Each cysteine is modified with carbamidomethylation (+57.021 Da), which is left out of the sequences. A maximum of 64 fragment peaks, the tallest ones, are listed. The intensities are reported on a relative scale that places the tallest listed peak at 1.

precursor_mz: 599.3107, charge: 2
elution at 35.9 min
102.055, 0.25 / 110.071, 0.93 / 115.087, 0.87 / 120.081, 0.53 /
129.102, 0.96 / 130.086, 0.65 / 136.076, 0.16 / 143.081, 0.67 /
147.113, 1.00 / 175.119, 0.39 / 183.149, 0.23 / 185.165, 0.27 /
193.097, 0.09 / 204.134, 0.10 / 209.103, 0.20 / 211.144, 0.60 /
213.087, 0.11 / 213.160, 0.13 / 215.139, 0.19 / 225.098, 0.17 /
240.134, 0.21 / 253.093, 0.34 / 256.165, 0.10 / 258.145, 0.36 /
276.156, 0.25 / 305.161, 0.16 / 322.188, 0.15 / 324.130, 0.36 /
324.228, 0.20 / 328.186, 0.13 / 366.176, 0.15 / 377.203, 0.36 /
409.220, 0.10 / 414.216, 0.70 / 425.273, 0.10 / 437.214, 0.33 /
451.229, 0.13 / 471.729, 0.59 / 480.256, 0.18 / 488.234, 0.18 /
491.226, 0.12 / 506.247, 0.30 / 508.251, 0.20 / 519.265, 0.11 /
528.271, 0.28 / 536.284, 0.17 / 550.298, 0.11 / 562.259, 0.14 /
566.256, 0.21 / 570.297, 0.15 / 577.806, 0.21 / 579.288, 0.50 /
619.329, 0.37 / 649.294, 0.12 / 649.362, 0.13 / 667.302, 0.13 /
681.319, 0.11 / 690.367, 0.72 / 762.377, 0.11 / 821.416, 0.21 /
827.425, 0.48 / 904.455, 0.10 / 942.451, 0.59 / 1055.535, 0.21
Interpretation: [+43.0058]-VIDHAIETEK
Certainty: 0.99
Modifications: carbamylation on the N-terminus
Formula: C51H84N14O19
Share of listed intensity explained: 72%
Organism: Homo sapiens
Measured neutral mass: 1196.607 Da
Order not fixed by the main ion series: none
Peak assignments:
  102.055 E immonium
  110.071 H immonium
  115.087 a1
  129.102 y1-H2O
  130.086 y1-NH3
  143.081 b1
  147.113 y1
  209.103 internal HA
  225.098 internal DH-CO
  253.093 internal DH
  256.165 b2
  258.145 y2-H2O
  276.156 y2
  322.188 internal HAI
  324.130 internal DHA
  366.176 internal IDH
  377.203 y3
  414.216 y7++
  437.214 internal IDHA
  451.229 internal HAIE
  471.729 y8++
  480.256 a4
  488.234 y4-H2O
  506.247 y4
  508.251 b4
  519.265 y9-H2O++
  528.271 y9++
  579.288 b5
  619.329 y5
  690.367 y6
  821.416 b7
  827.425 y7
  904.455 b8-H2O
  942.451 y8
  1055.535 y9

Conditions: Organism: Homo sapiens. The enzyme used for digestion was trypsin. Fragmentation by HCD.